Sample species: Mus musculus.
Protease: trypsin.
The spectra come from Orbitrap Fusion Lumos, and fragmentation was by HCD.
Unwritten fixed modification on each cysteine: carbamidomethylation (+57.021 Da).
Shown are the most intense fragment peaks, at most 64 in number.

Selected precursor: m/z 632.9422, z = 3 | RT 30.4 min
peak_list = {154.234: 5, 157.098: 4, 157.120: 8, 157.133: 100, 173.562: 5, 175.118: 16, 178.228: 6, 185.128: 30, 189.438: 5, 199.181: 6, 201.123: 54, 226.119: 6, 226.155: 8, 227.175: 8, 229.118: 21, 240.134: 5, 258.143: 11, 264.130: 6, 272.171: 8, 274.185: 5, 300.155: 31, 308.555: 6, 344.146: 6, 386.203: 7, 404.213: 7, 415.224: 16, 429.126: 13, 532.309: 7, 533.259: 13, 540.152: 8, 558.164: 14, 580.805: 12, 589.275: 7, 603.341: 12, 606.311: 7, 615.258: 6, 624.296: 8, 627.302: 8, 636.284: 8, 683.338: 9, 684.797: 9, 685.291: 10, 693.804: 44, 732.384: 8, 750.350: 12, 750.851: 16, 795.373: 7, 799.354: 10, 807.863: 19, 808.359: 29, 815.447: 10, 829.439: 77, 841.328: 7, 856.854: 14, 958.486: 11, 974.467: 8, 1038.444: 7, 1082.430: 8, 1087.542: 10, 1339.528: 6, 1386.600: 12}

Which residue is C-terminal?
K = lysine.

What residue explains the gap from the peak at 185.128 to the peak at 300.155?
With a residue mass of 115.027, aspartate (D) matches the gap of 115.027.

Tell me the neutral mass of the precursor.
First m/z − 1.00728, then × 3: 1895.805 Da.

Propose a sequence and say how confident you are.
ALDIDS(+79.97)DEEPEAKEQK 99%

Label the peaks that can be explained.
157.133 -> a2, 185.128 -> b2, 201.123 -> internal-LD-CO, 229.118 -> internal-LD, 258.143 -> y2-NH3, 300.155 -> b3, 344.146 -> internal-DID, 386.203 -> y3-H2O, 404.213 -> y3, 415.224 -> y7++, 532.309 -> y4, 603.341 -> y5, 636.284 -> y11-H3PO4++, 683.338 -> internal-PEAKEQ, 693.804 -> y12-H3PO4++, 732.384 -> y6, 750.350 -> y13-H3PO4++, 750.851 -> y13-H3PO4++ M+1, 807.863 -> y14-H3PO4++, 808.359 -> y14-H3PO4++ M+1, 829.439 -> y7, 856.854 -> y14++, 958.486 -> y8, 1386.600 -> y12-H3PO4

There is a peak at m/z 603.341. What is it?
What appears at m/z 603.341 is y5, namely the last 5 residues (AKEQK), charge 1+.